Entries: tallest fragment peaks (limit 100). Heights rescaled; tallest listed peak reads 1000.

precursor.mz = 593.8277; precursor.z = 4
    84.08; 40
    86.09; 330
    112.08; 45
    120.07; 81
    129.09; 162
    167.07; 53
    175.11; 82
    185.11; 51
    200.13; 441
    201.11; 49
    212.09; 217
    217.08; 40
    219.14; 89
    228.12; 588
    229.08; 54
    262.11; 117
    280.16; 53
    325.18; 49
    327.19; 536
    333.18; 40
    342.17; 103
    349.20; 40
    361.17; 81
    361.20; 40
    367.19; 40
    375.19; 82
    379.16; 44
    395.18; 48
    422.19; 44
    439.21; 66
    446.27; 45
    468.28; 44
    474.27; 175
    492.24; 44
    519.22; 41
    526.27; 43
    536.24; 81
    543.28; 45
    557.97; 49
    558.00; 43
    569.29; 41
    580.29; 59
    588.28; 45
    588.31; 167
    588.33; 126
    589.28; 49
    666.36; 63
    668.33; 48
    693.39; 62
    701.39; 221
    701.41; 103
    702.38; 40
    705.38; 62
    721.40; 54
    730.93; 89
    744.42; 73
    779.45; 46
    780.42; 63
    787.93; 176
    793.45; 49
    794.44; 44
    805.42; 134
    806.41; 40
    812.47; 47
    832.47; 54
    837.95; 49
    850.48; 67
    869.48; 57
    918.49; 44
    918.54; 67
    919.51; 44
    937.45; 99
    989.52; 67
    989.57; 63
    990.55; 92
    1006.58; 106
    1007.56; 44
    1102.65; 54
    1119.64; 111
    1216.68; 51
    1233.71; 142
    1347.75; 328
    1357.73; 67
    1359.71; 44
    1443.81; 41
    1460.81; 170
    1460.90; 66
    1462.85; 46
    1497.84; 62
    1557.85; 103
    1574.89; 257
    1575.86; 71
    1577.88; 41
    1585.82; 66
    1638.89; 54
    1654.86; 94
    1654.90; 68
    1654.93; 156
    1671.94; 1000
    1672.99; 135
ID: (cam)-VAVFNLPNLNNLAITNYIRR [outside chance, 35%]; or (cam)-VAVFNLPNLNNLAITNYLRR [outside chance, 35%]
These differ only by I and L, which have the same mass.
Fragment annotation (top candidate): 1671.94 = y14, 86.09 = Imm-L/I, 1347.75 = y11, 1574.89 = y13, 701.39 = b6, 787.93 = y13 2+, 474.27 = b4, 1460.81 = y12, 588.31 = b5, 1233.71 = y10, 805.42 = y6-NH3, 1006.58 = y8, 1557.85 = y13-NH3, 730.93 = y12 2+, 1654.90 = y14-NH3, 666.36 = internal-PNLNNL, 989.57 = y8-NH3, 721.40 = y5, 1102.65 = y9-NH3, 1216.68 = y10-NH3, 379.16 = internal-TNY, 468.28 = y7 2+, 492.24 = internal-ITNY, 1007.56 = b9-H2O, 1443.81 = y12-NH3

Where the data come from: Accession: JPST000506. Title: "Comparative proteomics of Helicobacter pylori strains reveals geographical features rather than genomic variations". enzyme=trypsin.